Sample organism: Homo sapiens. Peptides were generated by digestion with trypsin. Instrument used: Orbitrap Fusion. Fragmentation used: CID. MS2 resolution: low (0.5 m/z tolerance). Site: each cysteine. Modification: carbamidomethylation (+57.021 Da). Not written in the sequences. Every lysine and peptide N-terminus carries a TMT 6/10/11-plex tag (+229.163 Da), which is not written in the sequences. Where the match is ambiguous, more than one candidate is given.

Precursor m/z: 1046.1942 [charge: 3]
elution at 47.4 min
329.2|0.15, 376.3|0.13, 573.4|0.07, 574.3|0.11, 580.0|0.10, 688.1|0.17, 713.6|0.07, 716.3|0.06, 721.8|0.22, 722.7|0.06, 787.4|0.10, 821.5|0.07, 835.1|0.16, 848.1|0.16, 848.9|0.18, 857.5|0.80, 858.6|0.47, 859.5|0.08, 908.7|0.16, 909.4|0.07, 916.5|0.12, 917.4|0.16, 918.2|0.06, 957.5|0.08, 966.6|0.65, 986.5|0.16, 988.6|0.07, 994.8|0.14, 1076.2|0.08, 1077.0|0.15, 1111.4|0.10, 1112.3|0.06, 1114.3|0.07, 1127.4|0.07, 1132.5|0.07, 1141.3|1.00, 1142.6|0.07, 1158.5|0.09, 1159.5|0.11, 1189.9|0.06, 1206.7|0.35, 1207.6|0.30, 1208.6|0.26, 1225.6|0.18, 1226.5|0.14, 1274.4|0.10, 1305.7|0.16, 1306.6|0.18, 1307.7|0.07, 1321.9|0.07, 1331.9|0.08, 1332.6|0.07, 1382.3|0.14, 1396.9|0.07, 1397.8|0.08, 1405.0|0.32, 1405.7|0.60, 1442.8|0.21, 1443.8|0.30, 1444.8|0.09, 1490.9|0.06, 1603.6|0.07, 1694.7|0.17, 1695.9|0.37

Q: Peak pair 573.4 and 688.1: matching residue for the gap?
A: It works out to 114.7, which fits aspartate (D) (residue mass 115.0).

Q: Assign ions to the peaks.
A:
376.3,y1
574.3,y3
857.5,y6
986.5,y7
1206.7,y9
1694.7,y13
848.1,y13++
1111.4,y17++
1405.0,y22++
329.2,b1
573.4,b3
688.1,b4
787.4,b5
1158.5,b8
580.0,b8++
1305.7,b9
1442.8,b10
721.8,b10++
835.1,b12++
908.7,b13++
994.8,b15++
1076.2,b16++
1331.9,b21++
1132.5,y8-NH3
916.5,b6 or y14++
858.6,y6 iso1
1207.6,y9 iso1

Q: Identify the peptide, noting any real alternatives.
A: VPFDVEQNFHPEFDGYEPGEVVK
Assignment confidence: almost certain